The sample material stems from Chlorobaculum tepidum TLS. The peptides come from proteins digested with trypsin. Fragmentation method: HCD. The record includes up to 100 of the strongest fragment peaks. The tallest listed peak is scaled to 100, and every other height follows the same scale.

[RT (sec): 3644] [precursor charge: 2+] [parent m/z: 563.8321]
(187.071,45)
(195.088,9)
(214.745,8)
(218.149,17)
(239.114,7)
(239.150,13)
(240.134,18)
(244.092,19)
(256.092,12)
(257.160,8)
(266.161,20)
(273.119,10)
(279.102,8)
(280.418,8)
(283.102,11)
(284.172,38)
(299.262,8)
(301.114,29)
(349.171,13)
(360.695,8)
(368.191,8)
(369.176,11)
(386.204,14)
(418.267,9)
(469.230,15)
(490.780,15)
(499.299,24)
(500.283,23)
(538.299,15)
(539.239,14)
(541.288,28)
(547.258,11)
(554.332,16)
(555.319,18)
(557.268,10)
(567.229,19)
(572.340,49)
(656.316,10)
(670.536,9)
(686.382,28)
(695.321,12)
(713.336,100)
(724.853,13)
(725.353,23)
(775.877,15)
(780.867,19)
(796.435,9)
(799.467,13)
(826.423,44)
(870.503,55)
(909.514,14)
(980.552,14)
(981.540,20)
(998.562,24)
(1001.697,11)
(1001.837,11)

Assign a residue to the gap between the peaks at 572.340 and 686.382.
Gap of 114.042 observed, consistent with residue mass 114.043 for asparagine (N).

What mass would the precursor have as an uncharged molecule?
1125.650 Da; that is (m/z − 1.00728) times 2.

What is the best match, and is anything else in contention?
* KQALNPGSLAK	near certain

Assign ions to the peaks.
ion	m/z
y2+	218.15
y4+	418.27
y6+	572.34
y7+	686.38
y8+	799.47
y9+	870.50
y10+	998.56
b2+	257.16
b5+	555.32
b8+	796.44
b9+	909.51
b10+	980.55
b10++	490.78
y6-H2O+	554.33
y10-NH3+	981.54
b2-H2O+	239.15
b2-NH3+	240.13
b5-NH3+	538.30

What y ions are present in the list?
y2, y4, y6, y7, y8, y9 and y10.